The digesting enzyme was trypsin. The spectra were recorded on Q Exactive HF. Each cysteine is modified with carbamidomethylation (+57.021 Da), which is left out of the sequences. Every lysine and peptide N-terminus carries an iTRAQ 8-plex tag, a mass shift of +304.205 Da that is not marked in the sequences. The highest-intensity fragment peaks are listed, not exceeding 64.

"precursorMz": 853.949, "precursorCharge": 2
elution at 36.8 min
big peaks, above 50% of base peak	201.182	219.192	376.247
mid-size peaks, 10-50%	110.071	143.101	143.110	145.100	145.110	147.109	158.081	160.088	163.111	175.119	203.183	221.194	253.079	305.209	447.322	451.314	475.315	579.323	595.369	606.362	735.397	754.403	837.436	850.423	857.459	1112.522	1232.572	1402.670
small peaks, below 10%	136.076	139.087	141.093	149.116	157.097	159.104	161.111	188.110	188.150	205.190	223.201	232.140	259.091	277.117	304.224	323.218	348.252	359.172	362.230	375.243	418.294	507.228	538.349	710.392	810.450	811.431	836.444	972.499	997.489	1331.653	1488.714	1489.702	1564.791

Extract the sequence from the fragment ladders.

Precursor neutral mass is 1705.883 Da (m/z 853.949, charge state 2+).

y series, C-terminal end first, starting from the mass of water plus a proton (19.018):
y1 451.314: +432.296 = K(+304.21)
y2 538.349: +87.035 = S
y3 595.369: +57.020 = G
y4 710.392: +115.023 = D
y5 857.459: +147.067 = F
y6 972.499: +115.040 = D
y8 1232.572: +260.073 = perhaps E + M (order unknown)
y9 1331.653: +99.081 = V
From: last y ion; to: whole peptide (MH+); difference: 375.24 = A with the terminal +304.21

b ions: N-terminus first, starting mass one proton (1.007):
b1 376.247: +375.240 = A with the terminal +304.21
b2 475.315: +99.068 = V
b3 606.362: +131.047 = M
b4 735.397: +129.035 = E
b5 850.423: +115.026 = D
b6 997.489: +147.066 = F
b7 1112.522: +115.033 = D
Delta mass, final b ion to full peptide (MH+ minus water): 576.36 = unidentified residues

Calculated mass 1705.881 Da; matched peptide AVMEDFDGSK.

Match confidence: 99%
What each peak is:
m/z 451.314: y1 +K
m/z 538.349: y2 +S
m/z 595.369: y3 +G
m/z 710.392: y4 +D
m/z 857.459: y5 +F
m/z 972.499: y6 +D
m/z 1232.572: y8 +ME
m/z 1331.653: y9 +V
m/z 376.247: b1 +A
m/z 475.315: b2 +V
m/z 606.362: b3 +M
m/z 735.397: b4 +E
m/z 850.423: b5 +D
m/z 997.489: b6 +F
m/z 1112.522: b7 +D
m/z 348.252: a1
m/z 447.322: a2
m/z 305.209: intact tag